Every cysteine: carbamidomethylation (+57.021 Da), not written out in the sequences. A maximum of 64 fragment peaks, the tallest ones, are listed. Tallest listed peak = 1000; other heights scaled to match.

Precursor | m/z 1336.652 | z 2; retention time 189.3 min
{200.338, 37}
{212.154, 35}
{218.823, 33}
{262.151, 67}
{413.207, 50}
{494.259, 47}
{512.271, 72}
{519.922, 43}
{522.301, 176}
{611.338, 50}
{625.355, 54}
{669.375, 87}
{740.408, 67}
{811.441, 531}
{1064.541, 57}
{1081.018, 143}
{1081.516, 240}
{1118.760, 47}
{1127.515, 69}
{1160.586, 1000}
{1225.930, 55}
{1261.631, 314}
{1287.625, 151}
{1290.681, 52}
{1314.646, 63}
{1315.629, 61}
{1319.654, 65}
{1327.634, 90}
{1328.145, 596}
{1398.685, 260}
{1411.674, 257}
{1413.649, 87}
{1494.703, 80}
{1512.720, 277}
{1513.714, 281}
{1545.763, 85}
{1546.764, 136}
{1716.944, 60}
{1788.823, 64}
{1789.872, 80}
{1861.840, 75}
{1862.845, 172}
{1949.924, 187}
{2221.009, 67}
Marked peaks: y2 (262.151), b5-H2O (494.259), b5 (512.271), y4 (522.301), b6 (611.338), PSIDVL internal (625.355), y5 (669.375), y6 (740.408), y7 (811.441), y18++ (1081.018), y18++ 13C (1081.516), y10 (1160.586), y11 (1261.631), p-H2O++ (1327.634), p-NH3++ (1328.145), y12 (1398.685), b12 (1411.674), b13-H2O (1494.703), b13 (1512.720), b13 13C (1513.714), y13 (1545.763), y13 13C (1546.764), y15 (1788.823), b16 (1861.840)
Matches: {"VPSIDVLCNEFHTPHDAAFFLSR": "firm, 99%"}
Molecular formula: C121H178N32O35S
Calculated monoisotopic mass: 2671.2853 Da
Share of listed intensity explained: 77%
Backbone bonds with an ion: 12 of 22
Protein: THO complex subunit 2 (THOC2, Q8NI27)
Position in protein: 797-819

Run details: Sampled organism(s): Homo sapiens. Sample details: strain: LoVo. Protease: trypsin. Fragmented by HCD.